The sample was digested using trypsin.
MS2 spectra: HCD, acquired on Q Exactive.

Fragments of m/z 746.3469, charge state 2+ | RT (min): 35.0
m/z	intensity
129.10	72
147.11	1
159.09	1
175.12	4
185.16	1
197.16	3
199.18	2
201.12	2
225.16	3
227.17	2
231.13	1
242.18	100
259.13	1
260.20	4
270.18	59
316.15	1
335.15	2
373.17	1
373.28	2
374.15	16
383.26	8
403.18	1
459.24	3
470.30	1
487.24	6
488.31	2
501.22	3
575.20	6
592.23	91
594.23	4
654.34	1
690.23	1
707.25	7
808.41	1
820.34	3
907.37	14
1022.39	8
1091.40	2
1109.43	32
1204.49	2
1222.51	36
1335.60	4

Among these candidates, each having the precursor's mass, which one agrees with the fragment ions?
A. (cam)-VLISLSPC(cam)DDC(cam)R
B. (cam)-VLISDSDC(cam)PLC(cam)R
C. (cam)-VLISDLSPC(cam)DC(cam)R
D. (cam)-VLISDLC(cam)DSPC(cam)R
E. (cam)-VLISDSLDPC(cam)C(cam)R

Best fit: E
b and y ions that find a matching peak: 9 for A, 11 for B, 11 for C, 10 for D and 13 for E.

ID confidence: 0.85
Identified fragments: 129.10 = a_1+, 175.12 = y_1+, 199.18 = LI-CO internal, 201.12 = IS internal, 227.17 = LI internal, 242.18 = a_2+, 270.18 = b_2+, 316.15 = ISD internal, 335.15 = y_2+, 383.26 = b_3+, 403.18 = ISDS internal, 470.30 = b_4+, 575.20 = y_4-NH3+, 592.23 = y_4+, 654.34 = b_6-H2O+, 690.23 = y_5-NH3+, 707.25 = y_5+, 820.34 = y_6+, 907.37 = y_7+, 1022.39 = y_8+, 1109.43 = y_9+, 1204.49 = y_10-H2O+, 1222.51 = y_10+, 1335.60 = y_11+